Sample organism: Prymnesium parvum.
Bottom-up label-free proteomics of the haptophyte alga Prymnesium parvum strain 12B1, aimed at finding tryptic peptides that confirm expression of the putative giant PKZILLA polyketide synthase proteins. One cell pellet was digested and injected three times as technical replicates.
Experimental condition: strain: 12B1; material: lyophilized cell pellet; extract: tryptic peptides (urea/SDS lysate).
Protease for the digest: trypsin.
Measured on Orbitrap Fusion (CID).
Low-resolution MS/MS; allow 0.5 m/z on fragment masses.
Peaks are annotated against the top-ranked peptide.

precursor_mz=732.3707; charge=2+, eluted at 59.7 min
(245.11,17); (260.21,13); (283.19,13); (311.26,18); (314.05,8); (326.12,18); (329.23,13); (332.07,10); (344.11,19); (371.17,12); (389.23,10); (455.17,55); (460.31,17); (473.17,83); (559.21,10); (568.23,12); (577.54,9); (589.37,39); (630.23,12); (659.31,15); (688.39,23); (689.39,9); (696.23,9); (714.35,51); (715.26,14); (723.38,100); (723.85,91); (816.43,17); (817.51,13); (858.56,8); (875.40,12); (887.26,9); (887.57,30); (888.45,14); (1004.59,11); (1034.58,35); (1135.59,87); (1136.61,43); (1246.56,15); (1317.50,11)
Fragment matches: 460.31 = y4, 589.37 = y5 +E, 688.39 = y6 +V, 816.43 = y7 +Q, 887.57 = y8 +A, 1034.58 = y9 +M(+15.99), 1135.59 = y10 +T, 568.23 = y10^2, 329.23 = b4, 875.40 = b9, 1004.59 = b10 +E, 1246.56 = b12 +EI, 311.26 = b4-H2O, 559.21 = b6-H2O, 630.23 = b7-H2O, 723.38 = precursor-H2O^2, 689.39 = y6+i, 888.45 = y8+i, 1136.61 = y10+i
Potential peptides:
1. AGTVTM(+15.99)AQVEEIAK (prob. 99%)
PTMs: oxidation on M6
Elemental formula: C61H106N16O23S
Precursor error: -4.7 ppm
Intensity explained: 52%
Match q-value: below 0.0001
Protein: 50S ribosomal protein L11, chloroplastic (AB1Y20_006159, A0AB34J561)
Location: 152-165
Taxon: Prymnesium parvum
Neutral mass: 1462.727 Da
Order not shown by the fragments: A1-V4, E11-I12, A13-K14